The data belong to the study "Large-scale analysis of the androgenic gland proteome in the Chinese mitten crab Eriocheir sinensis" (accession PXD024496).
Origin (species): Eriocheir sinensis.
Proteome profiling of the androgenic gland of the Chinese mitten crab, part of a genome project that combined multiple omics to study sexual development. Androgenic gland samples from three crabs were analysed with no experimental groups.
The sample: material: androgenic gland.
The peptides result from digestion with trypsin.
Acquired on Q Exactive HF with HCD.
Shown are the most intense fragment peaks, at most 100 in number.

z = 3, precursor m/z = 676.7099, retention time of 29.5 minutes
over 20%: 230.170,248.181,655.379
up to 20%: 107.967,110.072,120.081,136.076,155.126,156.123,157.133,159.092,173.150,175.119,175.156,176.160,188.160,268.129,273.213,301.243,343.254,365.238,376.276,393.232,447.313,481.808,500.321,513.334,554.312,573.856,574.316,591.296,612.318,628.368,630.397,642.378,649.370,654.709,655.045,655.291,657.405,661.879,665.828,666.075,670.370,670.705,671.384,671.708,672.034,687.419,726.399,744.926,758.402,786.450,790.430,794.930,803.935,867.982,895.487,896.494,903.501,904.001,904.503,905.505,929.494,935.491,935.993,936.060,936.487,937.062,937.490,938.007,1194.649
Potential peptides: {"[TMT6plex]-YM[Oxidation]DNIFK[TMT6plex]EHK[TMT6plex]": "99%"}
Modifications: a TMT 6/10/11-plex tag on the N-terminus, oxidation on M2, a TMT 6/10/11-plex tag on K7 and a TMT 6/10/11-plex tag on K10 | Chemical formula: C84[13C]12H149N18[15N]3O24S | Monoisotopic mass: 2027.1119 Da | Mass error: -2.0 ppm | Backbone bonds with an ion: 9 of 9 | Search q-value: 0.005 | From protein: Hemocyanin subunit 1 (A0A8K1X2Y2) | Order taken from the database: none
Assignments: 110.072 is immonium H; 120.081 is immonium F; 136.076 is immonium Y; 230.170 is whole tag; 365.238 is a1; 376.276 is y1; 393.232 is b1; 500.321 is y4²⁺; 513.334 is y2; 573.856 is y5²⁺; 591.296 is b3-CH4SO; 630.397 is y6²⁺; 642.378 is y3; 655.291 is b3; 655.379 is precursor-CH4SO³⁺; 670.705 is precursor-H2O³⁺; 687.419 is y7²⁺; 744.926 is y8²⁺; 758.402 is b8²⁺